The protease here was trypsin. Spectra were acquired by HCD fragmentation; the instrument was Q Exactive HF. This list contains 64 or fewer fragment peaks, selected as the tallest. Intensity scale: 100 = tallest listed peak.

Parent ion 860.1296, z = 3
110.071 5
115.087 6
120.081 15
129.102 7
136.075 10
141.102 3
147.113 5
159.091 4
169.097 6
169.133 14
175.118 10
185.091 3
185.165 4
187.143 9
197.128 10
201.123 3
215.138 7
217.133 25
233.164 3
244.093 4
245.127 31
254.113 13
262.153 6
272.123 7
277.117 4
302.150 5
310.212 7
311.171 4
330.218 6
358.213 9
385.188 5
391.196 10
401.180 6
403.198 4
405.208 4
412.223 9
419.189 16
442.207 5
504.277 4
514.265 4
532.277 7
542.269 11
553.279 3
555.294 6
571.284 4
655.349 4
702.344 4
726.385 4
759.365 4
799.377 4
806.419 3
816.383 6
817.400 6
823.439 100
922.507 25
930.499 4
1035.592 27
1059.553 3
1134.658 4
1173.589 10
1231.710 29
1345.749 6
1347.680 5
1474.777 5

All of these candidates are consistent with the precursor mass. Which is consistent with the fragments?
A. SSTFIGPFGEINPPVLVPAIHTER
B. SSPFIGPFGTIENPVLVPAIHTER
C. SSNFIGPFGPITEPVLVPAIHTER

Answer: B

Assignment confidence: firm, 98%
Annotation:
y1: 175.118
y3: 405.208
y4: 542.269
y5: 655.349
y6: 726.385
y7: 823.439
y7^2: 412.223
y8: 922.507
y9: 1035.592
y10: 1134.658
y11: 1231.710
y12: 1345.749
b3: 272.123
b4: 419.189
b5: 532.277
y7-NH3: 806.419
b3-H2O: 254.113
b4-H2O: 401.180
b5-H2O: 514.265
b6-H2O: 571.284
a4: 391.196
a5: 504.277
internal-PA-CO: 141.102
internal-PA: 169.097
internal-PV-CO: 169.133
internal-SP: 185.091
internal-TI-CO: 187.143
internal-PV: 197.128
internal-TI: 215.138
internal-PF-CO: 217.133
internal-EN: 244.093
internal-PF: 245.127
internal-GPF: 302.150
internal-PVL: 310.212
internal-NPV: 311.171
internal-PFI: 358.213
internal-PFGT: 403.198
immonium H: 110.071
immonium F: 120.081